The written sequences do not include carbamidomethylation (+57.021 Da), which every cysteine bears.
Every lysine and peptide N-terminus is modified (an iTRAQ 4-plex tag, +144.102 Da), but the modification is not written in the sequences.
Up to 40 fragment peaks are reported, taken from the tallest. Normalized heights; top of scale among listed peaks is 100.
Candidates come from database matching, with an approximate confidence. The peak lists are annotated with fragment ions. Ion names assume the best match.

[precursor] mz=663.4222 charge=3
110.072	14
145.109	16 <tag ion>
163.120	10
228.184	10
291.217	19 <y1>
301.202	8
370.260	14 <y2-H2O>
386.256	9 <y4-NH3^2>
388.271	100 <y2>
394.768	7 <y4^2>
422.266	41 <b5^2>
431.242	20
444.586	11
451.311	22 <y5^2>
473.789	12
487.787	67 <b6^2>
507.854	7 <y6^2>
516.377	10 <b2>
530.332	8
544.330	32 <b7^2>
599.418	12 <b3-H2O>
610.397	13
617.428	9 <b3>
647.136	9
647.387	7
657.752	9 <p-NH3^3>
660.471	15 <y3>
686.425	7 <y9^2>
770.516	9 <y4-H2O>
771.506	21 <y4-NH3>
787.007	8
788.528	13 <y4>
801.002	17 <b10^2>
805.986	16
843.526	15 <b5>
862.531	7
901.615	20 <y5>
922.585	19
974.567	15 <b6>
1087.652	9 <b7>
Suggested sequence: VKTPEMIIQKPK (almost certain, 99%)
Mods: only the fixed ones
Formula: C80[13C]12H162N20[15N]4O21S
Calculated mass: 1987.2351 Da
Cleavages seen: 9 of 11
Protein match: Neuroblast differentiation-associated protein AHNAK (AHNAK, Q09666)
Position in protein: 488-499
Species: Homo sapiens
Stretches of unproven order: V1-K2, P4-E5

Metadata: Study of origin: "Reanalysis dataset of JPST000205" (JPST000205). Organism(s): Homo sapiens. The sample: strain: HCT116; material: cells; health: colorectal cancer; itraq mix: metastatic clone (116, 117) vs non-metastatic parent clone (114, 115). Protein digestion was performed with trypsin. The mass spectrometer used for acquisition was LTQ Orbitrap Velos.